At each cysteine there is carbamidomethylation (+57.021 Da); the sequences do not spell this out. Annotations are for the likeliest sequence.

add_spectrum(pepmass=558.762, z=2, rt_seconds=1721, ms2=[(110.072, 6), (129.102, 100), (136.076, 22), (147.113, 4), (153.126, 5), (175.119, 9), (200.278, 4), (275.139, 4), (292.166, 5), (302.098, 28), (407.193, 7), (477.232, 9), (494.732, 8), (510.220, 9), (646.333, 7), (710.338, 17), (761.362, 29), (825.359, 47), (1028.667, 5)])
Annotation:
136.076,Y immonium
175.119,y1
275.139,b2-NH3
292.166,b2
407.193,b3
477.232,y8++
510.220,y4
646.333,y6-CH4SO
710.338,y6
761.362,y7-CH4SO
825.359,y7
Sequence: YKDTVMM(ox)GR (confidence 0.50); alternatively YKDTVM(ox)MGR (confidence 0.50)
Localization is not certain.
Measured neutral mass: 1115.509 Da

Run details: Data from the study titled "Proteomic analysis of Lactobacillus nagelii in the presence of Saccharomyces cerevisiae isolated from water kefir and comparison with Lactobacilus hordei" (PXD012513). Sample conditions: organism: Liquorilactobacillus hordei; strain: TMW 1.1822; material: whole culture cells; treatment: none (single culture); time: 10 hour; medium: water kefir medium. Proteins were proteolysed with trypsin. MS instrument: Q Exactive HF | fragmentation: HCD.